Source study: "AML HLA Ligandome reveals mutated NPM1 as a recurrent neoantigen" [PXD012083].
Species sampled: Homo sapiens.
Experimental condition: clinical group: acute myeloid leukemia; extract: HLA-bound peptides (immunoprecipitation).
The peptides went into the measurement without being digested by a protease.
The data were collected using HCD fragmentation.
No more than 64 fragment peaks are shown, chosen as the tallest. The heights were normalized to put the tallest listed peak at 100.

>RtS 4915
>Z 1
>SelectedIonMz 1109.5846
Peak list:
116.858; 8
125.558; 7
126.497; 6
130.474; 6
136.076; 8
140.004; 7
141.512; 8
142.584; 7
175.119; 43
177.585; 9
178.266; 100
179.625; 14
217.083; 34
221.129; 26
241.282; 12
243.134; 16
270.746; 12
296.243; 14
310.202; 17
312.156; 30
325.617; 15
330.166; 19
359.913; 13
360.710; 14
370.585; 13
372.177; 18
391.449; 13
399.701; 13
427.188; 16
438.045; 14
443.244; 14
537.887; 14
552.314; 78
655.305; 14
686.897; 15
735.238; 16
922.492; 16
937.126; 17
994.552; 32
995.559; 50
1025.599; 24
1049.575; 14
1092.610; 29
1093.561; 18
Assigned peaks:
| m/z | ion |
|---|---|
| 175.119 | y1 +R |
| 552.314 | y4 +YTL |
| 994.552 | y8 |
| 217.083 | b2 +DT |
| 330.166 | b3 +I |
| 443.244 | b4 +L |
| 136.076 | immonium Y |
Top candidate: DTILDYTLR, probability 99%
Mods: none; Molecular formula: C49H80N12O17; Error: +0.8 ppm; Protein: Oxidized purine nucleoside triphosphate hydrolase (NUDT1, P36639); Residues: 143-151; Protein's organism: Homo sapiens